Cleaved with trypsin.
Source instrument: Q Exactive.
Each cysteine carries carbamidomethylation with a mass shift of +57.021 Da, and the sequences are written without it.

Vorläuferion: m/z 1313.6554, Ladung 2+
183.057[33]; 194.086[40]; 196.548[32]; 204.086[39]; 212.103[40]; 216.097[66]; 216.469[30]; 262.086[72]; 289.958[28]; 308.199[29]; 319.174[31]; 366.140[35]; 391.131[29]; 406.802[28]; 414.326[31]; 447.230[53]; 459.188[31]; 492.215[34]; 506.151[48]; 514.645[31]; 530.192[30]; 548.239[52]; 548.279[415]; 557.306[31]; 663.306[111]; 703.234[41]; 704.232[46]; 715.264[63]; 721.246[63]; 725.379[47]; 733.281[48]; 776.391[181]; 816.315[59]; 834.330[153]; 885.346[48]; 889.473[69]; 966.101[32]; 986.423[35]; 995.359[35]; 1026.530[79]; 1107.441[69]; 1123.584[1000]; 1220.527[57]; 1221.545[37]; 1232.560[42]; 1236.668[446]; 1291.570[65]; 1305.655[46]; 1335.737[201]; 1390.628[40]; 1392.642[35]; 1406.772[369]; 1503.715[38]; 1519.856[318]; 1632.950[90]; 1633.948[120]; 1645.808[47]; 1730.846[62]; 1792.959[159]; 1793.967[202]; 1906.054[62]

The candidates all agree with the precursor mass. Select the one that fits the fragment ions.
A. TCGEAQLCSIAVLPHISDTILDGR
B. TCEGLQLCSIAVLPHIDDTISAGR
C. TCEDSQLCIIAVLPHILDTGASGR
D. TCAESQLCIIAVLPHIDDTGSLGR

C: TCEDSQLCIIAVLPHILDTGASGR. b and y ion matches: 1 for A, 2 for B, 25 for C and 1 for D.

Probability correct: 0.99
Interpreted peaks:
mz,ion
319.174,y3
447.230,y5
548.279,y6
663.306,y7
776.391,y8
889.473,y9
1026.530,y10
1123.584,y11
1236.668,y12
1335.737,y13
1406.772,y14
1519.856,y15
1632.950,y16
1792.959,y17
1906.054,y18
262.086,b2
391.131,b3
506.151,b4
721.246,b6
834.330,b7
1107.441,b9
1220.527,b10
1291.570,b11
1390.628,b12
1503.715,b13
703.234,b6-H2O
816.315,b7-H2O
216.097,int SQ
1633.948,y16 isotope
1793.967,y17 isotope